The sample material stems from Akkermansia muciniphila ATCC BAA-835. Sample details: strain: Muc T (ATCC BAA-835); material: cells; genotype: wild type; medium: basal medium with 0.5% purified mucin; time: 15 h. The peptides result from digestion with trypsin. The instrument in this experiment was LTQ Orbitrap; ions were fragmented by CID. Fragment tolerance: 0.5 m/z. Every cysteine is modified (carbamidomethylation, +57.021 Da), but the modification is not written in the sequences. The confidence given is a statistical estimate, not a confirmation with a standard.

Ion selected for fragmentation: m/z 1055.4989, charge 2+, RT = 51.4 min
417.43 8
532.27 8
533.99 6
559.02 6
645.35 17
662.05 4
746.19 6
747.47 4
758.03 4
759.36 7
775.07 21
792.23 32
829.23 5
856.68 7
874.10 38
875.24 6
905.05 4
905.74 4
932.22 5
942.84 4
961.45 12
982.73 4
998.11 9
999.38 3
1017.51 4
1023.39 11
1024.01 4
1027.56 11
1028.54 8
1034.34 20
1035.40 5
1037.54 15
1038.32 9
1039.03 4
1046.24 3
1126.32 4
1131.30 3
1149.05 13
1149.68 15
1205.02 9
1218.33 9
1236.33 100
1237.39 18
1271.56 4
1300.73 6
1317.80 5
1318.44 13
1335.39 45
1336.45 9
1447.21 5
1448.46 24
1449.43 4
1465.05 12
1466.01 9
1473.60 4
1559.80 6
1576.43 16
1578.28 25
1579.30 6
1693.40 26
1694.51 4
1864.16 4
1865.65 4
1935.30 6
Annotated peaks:
m/z 532.27: y5
m/z 645.35: y6 +L
m/z 792.23: y7 +M[Oxidation]
m/z 905.05: y8 +L
m/z 1034.34: y9 +E
m/z 1149.05: y10 +D
m/z 1236.33: y11 +S
m/z 1335.39: y12 +V
m/z 1448.46: y13 +L
m/z 1576.43: y14 +Q
m/z 533.99: b5
m/z 662.05: b6 +Q
m/z 775.07: b7 +L
m/z 874.10: b8 +V
m/z 961.45: b9 +S
m/z 1318.44: b12 +DEL
m/z 1578.28: b14 +M[Oxidation]L
m/z 1693.40: b15 +D
m/z 1131.30: y10-H2O
m/z 1218.33: y11-H2O
m/z 758.03: b7-NH3
m/z 1046.24: precursor-H2O^2
m/z 875.24: b8 iso1
m/z 1035.40: y9 iso1
m/z 1237.39: y11 iso1
m/z 1336.45: y12 iso1
m/z 1449.43: y13 iso1
m/z 1579.30: b14 iso1
m/z 1694.51: b15 iso1
Peptide call: AEDAFQLVSDELM[Oxidation]LDGNAR, probability 0.99
Chemical formula: C88H140N24O34S
Precursor mass error: +7.0 ppm
Share of listed intensity explained: 68%
Cleavages seen: 11 of 18
Observed mass: 2108.983 Da
Order taken from the database: A1-F5, G16-R19